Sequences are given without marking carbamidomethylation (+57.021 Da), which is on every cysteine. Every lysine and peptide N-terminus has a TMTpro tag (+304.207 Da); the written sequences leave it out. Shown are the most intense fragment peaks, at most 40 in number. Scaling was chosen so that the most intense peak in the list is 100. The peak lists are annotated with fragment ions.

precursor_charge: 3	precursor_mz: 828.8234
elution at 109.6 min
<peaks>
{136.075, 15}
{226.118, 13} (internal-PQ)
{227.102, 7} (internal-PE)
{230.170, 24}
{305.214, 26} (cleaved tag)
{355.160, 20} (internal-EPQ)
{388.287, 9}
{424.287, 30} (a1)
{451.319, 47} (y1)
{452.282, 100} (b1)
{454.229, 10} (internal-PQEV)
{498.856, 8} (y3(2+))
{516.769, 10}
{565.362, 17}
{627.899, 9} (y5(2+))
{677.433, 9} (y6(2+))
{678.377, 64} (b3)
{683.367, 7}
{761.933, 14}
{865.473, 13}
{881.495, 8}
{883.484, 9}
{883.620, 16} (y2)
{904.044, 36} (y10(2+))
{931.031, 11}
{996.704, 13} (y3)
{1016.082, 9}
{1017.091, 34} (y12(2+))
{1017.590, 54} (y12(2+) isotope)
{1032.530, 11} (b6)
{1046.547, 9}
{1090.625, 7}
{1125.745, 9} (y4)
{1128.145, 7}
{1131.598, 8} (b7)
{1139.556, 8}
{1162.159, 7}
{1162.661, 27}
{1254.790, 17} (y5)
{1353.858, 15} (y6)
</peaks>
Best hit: FPEPQEVVEELKK 99%
Chemical formula: C96[13C]21H189N19[15N]6O32
Calculated mass: 2483.4457 Da
Precursor mass error: +1.1 ppm
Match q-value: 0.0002
From protein: Selenoprotein H (SELENOH, Q8IZQ5)
Location: 107-119
Neutral mass: 2483.448 Da
Order taken from the database: P2-E3, P4-E6

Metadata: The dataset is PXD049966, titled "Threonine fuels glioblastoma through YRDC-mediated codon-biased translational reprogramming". Organism: Homo sapiens. Recorded for this sample: strain: GSC456; material: glioblastoma stem cells; health: glioblastoma; fraction: 04. The sample was digested using trypsin. Fragmentation was carried out by HCD, with Orbitrap Fusion Lumos as the instrument.